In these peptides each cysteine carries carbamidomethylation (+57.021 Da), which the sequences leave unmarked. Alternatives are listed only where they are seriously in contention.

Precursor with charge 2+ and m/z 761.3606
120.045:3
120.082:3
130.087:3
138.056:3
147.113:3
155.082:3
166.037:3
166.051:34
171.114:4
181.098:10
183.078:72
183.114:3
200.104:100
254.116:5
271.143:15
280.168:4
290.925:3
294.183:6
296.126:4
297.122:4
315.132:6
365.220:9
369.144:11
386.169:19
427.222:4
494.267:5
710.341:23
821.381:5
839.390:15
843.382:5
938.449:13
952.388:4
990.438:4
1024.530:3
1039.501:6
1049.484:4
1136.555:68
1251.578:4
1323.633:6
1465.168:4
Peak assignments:
147.113  y1
294.183  y2
365.220  y3
494.267  y4
710.341  y6
839.390  y7
938.449  y8
1039.501  y9
1136.555  y10
1251.578  y11
130.087  y1-NH3
821.381  y7-H2O
427.222  int PTVE
120.082  imm F
Candidate sequences:
* [Carbamyl]-RADPTVESEEAFK (confidence 90%)
Elemental formula: C64H100N18O25
Calculated mass: 1520.7107 Da
Mass error: -2.7 ppm
Protein match: Mortality factor 4-like protein 2 (MORF4L2, Q15014)
Residues: 104-116
Neutral mass: 1520.707 Da

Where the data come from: The analysed material came from Homo sapiens. Fragmentation was carried out by HCD.